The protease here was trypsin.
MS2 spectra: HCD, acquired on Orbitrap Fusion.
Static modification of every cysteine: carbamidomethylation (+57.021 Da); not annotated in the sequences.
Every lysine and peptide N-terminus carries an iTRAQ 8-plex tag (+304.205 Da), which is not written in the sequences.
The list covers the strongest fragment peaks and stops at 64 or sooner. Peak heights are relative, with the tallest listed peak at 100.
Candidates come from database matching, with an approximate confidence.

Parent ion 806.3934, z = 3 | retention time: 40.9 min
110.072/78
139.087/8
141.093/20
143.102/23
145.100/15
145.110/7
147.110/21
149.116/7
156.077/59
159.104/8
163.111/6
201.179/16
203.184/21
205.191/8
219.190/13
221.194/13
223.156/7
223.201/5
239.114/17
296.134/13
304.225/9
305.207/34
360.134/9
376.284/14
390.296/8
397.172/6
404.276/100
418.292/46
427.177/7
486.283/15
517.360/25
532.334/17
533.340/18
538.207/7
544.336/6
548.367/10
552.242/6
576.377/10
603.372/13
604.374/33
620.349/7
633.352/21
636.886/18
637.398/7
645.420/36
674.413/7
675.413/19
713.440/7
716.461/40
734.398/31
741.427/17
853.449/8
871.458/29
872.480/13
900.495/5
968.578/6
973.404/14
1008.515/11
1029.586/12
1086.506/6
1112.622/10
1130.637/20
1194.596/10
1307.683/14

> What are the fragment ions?
  156.077 y(1)
  360.134 y(3)
  404.276 b(1)
  517.360 b(2)
  645.420 b(3)
  716.461 b(4)
  1029.586 b(7)
  1130.637 b(8)
  741.427 b(11)++
  239.114 y(2)-CH4SO
  296.134 y(3)-CH4SO
  427.177 y(4)-CH4SO
  973.404 y(9)-CH4SO
  1112.622 b(8)-H2O
  376.284 a(1)
  552.242 int PSETH
  110.072 immonium H

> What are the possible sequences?
VIQAPSETHITTTDQMGM(ox)H
Confidence: 0.85
Alternative assignments: VIQAPSETHITTTDQM(ox)GMH 0.15
The peaks do not settle the modification site.

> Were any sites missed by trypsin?
None present.

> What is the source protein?
Titin (A0A8D0P1X1), residues 723 to 741; number of other genes with the same peptide: 31.